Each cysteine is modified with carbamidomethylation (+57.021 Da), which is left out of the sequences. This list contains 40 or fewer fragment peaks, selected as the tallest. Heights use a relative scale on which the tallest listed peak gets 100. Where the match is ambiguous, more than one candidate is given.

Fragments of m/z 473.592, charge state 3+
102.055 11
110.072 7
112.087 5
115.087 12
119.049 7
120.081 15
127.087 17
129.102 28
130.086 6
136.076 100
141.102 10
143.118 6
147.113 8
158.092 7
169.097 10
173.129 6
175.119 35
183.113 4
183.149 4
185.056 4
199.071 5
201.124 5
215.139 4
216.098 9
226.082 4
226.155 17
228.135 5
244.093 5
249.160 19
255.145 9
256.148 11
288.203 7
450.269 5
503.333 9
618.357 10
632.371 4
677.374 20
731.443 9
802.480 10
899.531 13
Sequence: YLNEPALDTVKR
Reliability: 80%
Alternative assignments: YLNEPAIDTVKR (confidence 15%)
I/L variants: identical fragment masses.
Assigned peaks (top candidate): {"102.055": "immonium E", "112.087": "immonium R-NH3", "136.076": "immonium Y", "141.102": "internal-PA-CO", "158.092": "y1-NH3", "169.097": "internal-PA", "173.129": "internal-TV-CO", "175.119": "y1", "183.113": "internal-TV-H2O", "201.124": "internal-TV", "216.098": "internal-NE-CO", "226.082": "internal-NE-H2O", "228.135": "internal-LN", "244.093": "internal-NE", "249.160": "a2", "450.269": "y8++", "503.333": "y4", "618.357": "y5", "731.443": "y6", "802.480": "y7", "899.531": "y8"}

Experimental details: Digestion was done with trypsin. Fragmentation mode: HCD.